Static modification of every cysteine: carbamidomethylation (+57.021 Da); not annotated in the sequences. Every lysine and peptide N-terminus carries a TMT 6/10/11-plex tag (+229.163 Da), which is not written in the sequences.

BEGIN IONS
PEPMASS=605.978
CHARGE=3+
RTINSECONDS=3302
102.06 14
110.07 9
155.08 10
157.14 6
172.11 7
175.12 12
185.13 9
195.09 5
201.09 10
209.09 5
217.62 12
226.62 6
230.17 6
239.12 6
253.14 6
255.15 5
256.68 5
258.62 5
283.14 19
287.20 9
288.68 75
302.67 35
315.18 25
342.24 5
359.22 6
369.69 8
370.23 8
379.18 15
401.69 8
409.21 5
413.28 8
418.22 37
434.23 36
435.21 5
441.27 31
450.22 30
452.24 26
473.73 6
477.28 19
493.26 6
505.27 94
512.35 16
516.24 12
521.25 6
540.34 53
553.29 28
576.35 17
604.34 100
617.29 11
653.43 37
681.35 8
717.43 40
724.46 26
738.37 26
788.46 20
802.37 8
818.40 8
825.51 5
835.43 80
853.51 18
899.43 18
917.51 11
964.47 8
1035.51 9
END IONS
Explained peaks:
* 102.06 = E immonium
* 110.07 = H immonium
* 175.12 = y1
* 226.62 = y4-CH4SO++
* 230.17 = whole tag
* 258.62 = y4++
* 283.14 = PGQ internal
* 287.20 = b1
* 315.18 = y3-CH4SO
* 369.69 = y7-CH4SO++
* 370.23 = b2-CH4SO
* 379.18 = y3
* 401.69 = y7++
* 418.22 = y8-CH4SO++
* 434.23 = b2
* 441.27 = b3-CH4SO
* 450.22 = y8++
* 452.24 = y4-CH4SO
* 477.28 = a3
* 505.27 = b3
* 516.24 = y4
* 521.25 = PGQTH internal
* 540.34 = b4-CH4SO
* 553.29 = y5-CH4SO
* 576.35 = a4
* 604.34 = b4
* 617.29 = y5
* 653.43 = b5-CH4SO
* 681.35 = y6-CH4SO
* 717.43 = b5
* 724.46 = b6-CH4SO
* 738.37 = y7-CH4SO
* 788.46 = b6
* 802.37 = y7
* 835.43 = y8-CH4SO
* 853.51 = b7-CH4SO
* 899.43 = y8
* 917.51 = b7
* 964.47 = y9-CH4SO
* 1035.51 = y10-CH4SO
Best match: GM(+15.99)AVLAEPGQTHGM(+15.99)R
P(correct): 99%
Close rivals: none
Modified residues: oxidation on M2 and oxidation on M14 | Elemental formula: C72[13C]4H127N22[15N]O24S2 | Monoisotopic mass: 1814.8970 Da | Protein match: Cupin 2 conserved barrel domain protein (Dhaf_4381, B8FVI4) | Order taken from the database: G9-Q10, G13-M14

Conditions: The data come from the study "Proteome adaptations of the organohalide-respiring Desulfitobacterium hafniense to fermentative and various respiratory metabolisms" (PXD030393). Source organism: Desulfitobacterium hafniense DCB-2. Sample details: strain: DCB-2; material: cells; extract: OFF-Gel peptide fraction; fraction: 09. The proteins had been digested by trypsin. Measured on Orbitrap Fusion Lumos (HCD).